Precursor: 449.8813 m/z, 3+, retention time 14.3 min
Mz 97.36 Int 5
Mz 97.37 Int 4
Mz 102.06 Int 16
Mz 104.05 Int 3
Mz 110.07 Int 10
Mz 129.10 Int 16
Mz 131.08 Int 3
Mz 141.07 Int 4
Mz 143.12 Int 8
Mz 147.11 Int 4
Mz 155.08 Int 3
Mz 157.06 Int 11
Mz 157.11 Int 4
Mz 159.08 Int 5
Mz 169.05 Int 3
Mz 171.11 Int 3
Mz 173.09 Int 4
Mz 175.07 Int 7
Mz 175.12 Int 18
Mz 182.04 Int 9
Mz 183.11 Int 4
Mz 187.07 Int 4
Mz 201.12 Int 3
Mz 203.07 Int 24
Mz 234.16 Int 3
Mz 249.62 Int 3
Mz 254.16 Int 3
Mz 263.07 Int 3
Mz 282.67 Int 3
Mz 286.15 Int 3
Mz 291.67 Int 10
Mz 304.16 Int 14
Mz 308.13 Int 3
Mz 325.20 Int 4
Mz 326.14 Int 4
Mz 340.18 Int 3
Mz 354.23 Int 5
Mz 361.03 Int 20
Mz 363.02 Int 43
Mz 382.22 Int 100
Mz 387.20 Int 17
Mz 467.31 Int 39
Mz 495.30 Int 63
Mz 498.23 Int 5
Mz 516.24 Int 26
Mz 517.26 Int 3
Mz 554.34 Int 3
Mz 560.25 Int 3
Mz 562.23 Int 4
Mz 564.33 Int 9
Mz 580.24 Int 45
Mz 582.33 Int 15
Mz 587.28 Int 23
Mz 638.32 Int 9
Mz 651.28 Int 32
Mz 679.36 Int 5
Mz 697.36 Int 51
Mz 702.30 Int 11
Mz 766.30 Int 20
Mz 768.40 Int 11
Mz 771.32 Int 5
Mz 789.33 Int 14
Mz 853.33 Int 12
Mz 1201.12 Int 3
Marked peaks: {"102.06": "imm E", "104.05": "imm M", "143.12": "int GI-CO", "157.11": "y1-H2O+", "159.08": "int DA-CO", "171.11": "int GI", "175.07": "int SD-CO", "175.12": "y1+", "183.11": "int IS-H2O", "187.07": "int DA", "201.12": "int IS", "203.07": "int SD", "254.16": "b2+", "282.67": "b6-H2O++", "286.15": "y2-H2O+", "291.67": "b6++", "304.16": "y2+", "325.20": "b3+", "326.14": "y5++", "340.18": "b7-H2O++", "354.23": "a4+", "382.22": "b4+", "387.20": "y3-CH4SO+", "467.31": "a5+", "495.30": "b5+", "516.24": "y4-CH4SO+", "554.34": "a6+", "562.23": "y4-H2O+", "564.33": "b6-H2O+", "580.24": "y4+", "582.33": "b6+", "587.28": "y5-CH4SO+", "651.28": "y5+", "679.36": "b7-H2O+", "697.36": "b7+", "702.30": "y6-CH4SO+", "766.30": "y6+", "768.40": "b8+", "789.33": "y7-CH4SO+", "853.33": "y7+"}
Suggested sequence: RPAGISDAEM(ox)ER 99%
Formula: C53H90N18O21S
Bonds covered: 9 of 11
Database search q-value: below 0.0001
Species: Paracoccus denitrificans
Neutral mass: 1346.622 Da
Residues the ladder does not order: R1-P2, E9-M10

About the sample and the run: Derived from Paracoccus denitrificans SD1. Experimental condition: material: cells. The proteins were cleaved with trypsin. The spectra come from Orbitrap Exploris 480, and fragmentation was by HCD.